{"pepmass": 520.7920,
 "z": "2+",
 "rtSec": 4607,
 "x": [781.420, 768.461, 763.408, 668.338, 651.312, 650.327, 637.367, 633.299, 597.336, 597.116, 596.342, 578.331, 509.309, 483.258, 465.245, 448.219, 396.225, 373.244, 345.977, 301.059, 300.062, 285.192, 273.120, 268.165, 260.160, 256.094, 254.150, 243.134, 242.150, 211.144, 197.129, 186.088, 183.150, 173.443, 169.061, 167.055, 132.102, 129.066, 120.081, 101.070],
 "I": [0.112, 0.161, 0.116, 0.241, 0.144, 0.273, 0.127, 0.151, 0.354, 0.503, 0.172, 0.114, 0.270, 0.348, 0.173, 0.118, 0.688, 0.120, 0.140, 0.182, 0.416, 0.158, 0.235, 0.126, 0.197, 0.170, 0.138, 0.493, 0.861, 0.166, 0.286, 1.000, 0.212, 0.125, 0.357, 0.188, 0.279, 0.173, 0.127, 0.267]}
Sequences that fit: {"GQSPLGQIQL": 0.99}
Elemental formula: C45H77N13O15 | From protein: Extended synaptotagmin-2 (ESYT2, A0FGR8) | Precursor neutral mass: 1039.569 Da | Order not fixed by the main ion series: G1-Q2, P4-L5, G6-Q7
Fragment assignments:
  101.070 Imm-Q
  132.102 y1
  169.061 b2-NH3
  183.150 int. PL-CO
  186.088 b2
  211.144 int. PL
  242.150 y2-H2O
  243.134 y2-NH3
  256.094 b3-NH3
  260.160 y2
  268.165 int. PLG
  273.120 b3
  373.244 y3
  396.225 int. PLGQ
  465.245 b5-H2O
  483.258 b5
  509.309 int. PLGQI
  637.367 int. PLGQIQ
  650.327 b7-H2O
  651.312 b7-NH3
  668.338 b7
  763.408 b8-H2O
  768.461 y7
  781.420 b8

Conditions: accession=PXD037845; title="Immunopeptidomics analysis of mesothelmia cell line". Sample origin: Homo sapiens. Cryomilled cells lysed in IGEPAL buffer; HLA-I complexes captured with W6/32 antibody, eluted with 10% acetic acid, RP-HPLC fractionated into 48 fractions concatenated to 10; nanoLC C18 Orbitrap Fusion DDA, HCD, no enzyme. No protease digestion was performed before the peptides were measured. Data were collected on Orbitrap Fusion.